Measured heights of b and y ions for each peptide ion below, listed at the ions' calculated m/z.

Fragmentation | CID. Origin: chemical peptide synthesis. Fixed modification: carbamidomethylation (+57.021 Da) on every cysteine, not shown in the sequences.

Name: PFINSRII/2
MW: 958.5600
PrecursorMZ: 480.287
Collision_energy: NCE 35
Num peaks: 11
245.186 529 y2
358.213 330 b3
401.287 80 y3
414.740 470 b7^2+
431.761 30 y7^2+
472.255 220 b4
488.319 120 y4
602.362 539 y5
715.446 999 y6
828.473 90 b7
862.515 160 y7

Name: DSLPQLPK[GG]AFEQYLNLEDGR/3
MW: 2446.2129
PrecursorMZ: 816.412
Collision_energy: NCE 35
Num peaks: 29
232.140 100 y2
316.150 50 b3
347.167 200 y3
476.210 400 y4
490.246 50 y8^2+
541.262 100 b5
554.275 50 y9^2+
589.294 350 y5
618.796 100 y10^2+
654.346 650 b6
670.846 50 b11^2+
692.331 100 y11^2+
703.337 999 y6
727.849 50 y12^2+
734.875 200 b12^2+
751.398 50 b7
872.949 200 b14^2+
897.444 900 y14^2+
929.970 150 b15^2+
953.987 400 y15^2+
979.484 450 y8
986.512 200 b16^2+
993.536 100 b8
1018.016 100 y16^2+
1051.034 200 b17^2+
1064.573 50 b9
1107.543 150 y9
1108.547 250 b18^2+
1236.585 50 y10

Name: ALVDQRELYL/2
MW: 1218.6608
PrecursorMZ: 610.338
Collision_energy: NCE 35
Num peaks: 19
185.128 20 b2
284.197 30 b3
295.165 320 y2
399.224 30 b4
408.249 20 y3
463.259 60 b8^2+
518.277 150 y8^2+
527.282 20 b5
537.292 30 y4
544.790 999 b9^2+
574.819 20 y9^2+
683.383 40 b6
693.393 40 y5
812.426 60 b7
821.452 50 y6
925.510 619 b8
936.479 150 y7
1035.547 80 y8
1088.573 70 b9

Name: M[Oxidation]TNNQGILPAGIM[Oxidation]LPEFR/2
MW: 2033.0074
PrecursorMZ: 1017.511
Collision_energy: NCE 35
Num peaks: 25
322.187 20 y2
548.283 150 y4
605.235 40 b5
661.367 60 y5
662.256 30 b6
775.340 60 b7
808.402 110 y6
836.448 40 y15^2+
888.424 140 b8
893.469 10 y16^2+
921.486 20 y7
978.508 130 y8
985.477 150 b9
1049.545 20 y9
1056.514 40 b10
1113.536 10 b11
1146.598 999 y10
1226.620 50 b12
1259.682 390 y11
1372.766 30 y12
1373.655 60 b13
1429.787 100 y13
1486.739 100 b14
1557.846 20 y14
1859.903 20 b17

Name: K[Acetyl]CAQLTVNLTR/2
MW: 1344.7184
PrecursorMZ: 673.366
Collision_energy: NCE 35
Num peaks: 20
276.167 150 y2
331.143 310 b2
389.251 150 y3
402.181 240 b3
472.780 250 y8^2+
503.294 649 y4
530.239 240 b4
588.314 20 y10^2+
602.362 350 y5
643.323 360 b5
703.410 889 y6
744.371 100 b6
816.494 609 y7
843.439 160 b7
944.552 490 y8
957.482 70 b8
1015.589 999 y9
1070.566 110 b9
1171.614 80 b10
1175.620 100 y10

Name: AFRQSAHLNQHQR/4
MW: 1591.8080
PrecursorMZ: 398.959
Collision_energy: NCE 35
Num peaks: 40
147.417 20 y3^3+
175.119 90 y1
219.113 20 b2
220.622 160 y3^2+
228.117 20 y5^3+
252.140 40 b4^2+
266.805 30 b7^3+
284.651 10 y4^2+
295.656 40 b5^2+
303.178 559 y2
304.500 90 b8^3+
311.499 380 y7^3+
331.174 30 b6^2+
335.178 60 y8^3+
341.673 130 y5^2+
342.514 60 b9^3+
364.188 70 y9^3+
375.214 60 b3
385.200 50 b10^3+
399.704 10 b7^2+
430.887 150 b11^3+
440.236 260 y3
456.246 70 b8^2+
458.908 350 y11^3+
466.744 999 y7^2+
473.573 110 b12^3+
502.263 320 y8^2+
503.272 20 b4
507.931 390 y12^3+
513.267 280 b9^2+
545.779 50 y9^2+
568.295 140 y4
577.297 430 b10^2+
590.305 120 b5
645.826 60 b11^2+
661.342 210 b6
682.338 130 y5
709.855 10 b12^2+
795.422 30 y6
798.401 10 b7

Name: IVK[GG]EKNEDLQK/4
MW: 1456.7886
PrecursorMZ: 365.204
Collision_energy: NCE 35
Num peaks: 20
147.113 30 y1
194.631 30 y3^2+
213.160 120 b2
252.145 20 y4^2+
275.171 90 y2
276.164 20 b6^3+
319.178 70 b7^3+
356.721 240 b5^2+
357.521 330 b8^3+
388.255 220 y3
395.215 60 b9^3+
413.743 20 b6^2+
415.886 539 y9^3+
437.735 50 y7^2+
448.909 999 y10^3+
503.282 90 y4
535.777 90 b8^2+
592.320 10 b9^2+
623.325 10 y9^2+
632.325 20 y5

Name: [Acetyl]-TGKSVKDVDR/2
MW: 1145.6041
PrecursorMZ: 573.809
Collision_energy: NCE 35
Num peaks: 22
175.119 200 y1
290.146 30 y2
316.672 20 y5^2+
329.182 60 b3
379.706 70 b7^2+
389.214 629 y3
409.722 150 y7^2+
416.214 80 b4
473.769 120 y8^2+
486.753 50 b9^2+
502.280 400 y9^2+
504.241 360 y4
515.282 90 b5
632.336 450 y5
643.377 80 b6
731.405 400 y6
758.404 280 b7
818.437 999 y7
857.473 30 b8
946.532 20 y8
972.500 400 b9
1003.553 20 y9

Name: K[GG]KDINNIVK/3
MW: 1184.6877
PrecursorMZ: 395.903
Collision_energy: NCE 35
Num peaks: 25
147.113 270 y1
186.124 10 b2^2+
237.158 40 y4^2+
243.637 140 b3^2+
246.181 430 y2
294.179 130 y5^2+
300.179 160 b4^2+
350.721 180 y6^2+
357.201 669 b5^2+
359.265 330 y3
371.240 999 b2
408.235 20 y7^2+
414.222 150 b6^2+
470.764 619 b7^2+
472.282 140 y8^2+
473.308 569 y4
486.267 170 b3
520.298 400 b8^2+
587.351 370 y5
599.351 130 b4
700.435 50 y6
713.394 30 b5
815.462 10 y7
827.437 40 b6
943.557 10 y8

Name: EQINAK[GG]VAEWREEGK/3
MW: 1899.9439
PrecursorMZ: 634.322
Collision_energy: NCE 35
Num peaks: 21
204.134 50 y2
258.108 10 b2
309.664 10 y5^2+
333.177 20 y3
402.704 140 y6^2+
467.225 100 y7^2+
502.743 170 y8^2+
549.283 300 b9^2+
552.278 210 y9^2+
618.321 20 y5
673.347 180 y10^2+
708.865 360 y11^2+
765.887 999 y12^2+
784.894 10 b12^2+
804.400 20 y6
822.429 250 y13^2+
849.416 30 b13^2+
877.926 30 b14^2+
886.458 10 y14^2+
933.442 10 y7
1004.480 10 y8

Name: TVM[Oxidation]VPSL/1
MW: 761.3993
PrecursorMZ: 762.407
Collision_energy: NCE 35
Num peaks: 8
219.134 30 y2
316.187 220 y3
348.159 490 b3
415.255 80 y4
447.227 999 b4
544.280 50 b5
562.291 210 y5
631.312 100 b6

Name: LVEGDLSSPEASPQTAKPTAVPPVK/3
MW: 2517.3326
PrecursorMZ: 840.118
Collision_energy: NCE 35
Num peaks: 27
342.202 20 b3
399.224 10 b4
440.287 60 y4
468.797 20 y9^2+
514.251 40 b5
554.840 10 y11^2+
610.392 20 y6
627.335 110 b6
667.396 120 y13^2+
711.440 90 y7
714.367 80 b7
746.430 60 y15^2+
801.399 100 b8
808.493 50 y8
810.951 20 y16^2+
859.478 999 y17^2+
902.994 689 y18^2+
904.457 240 b18^2+
946.510 939 y19^2+
1003.052 290 y20^2+
1060.565 100 y21^2+
1089.076 410 y22^2+
1098.531 10 b11
1153.597 529 y23^2+
1185.563 20 b12
1186.621 20 b24^2+
1203.132 10 y24^2+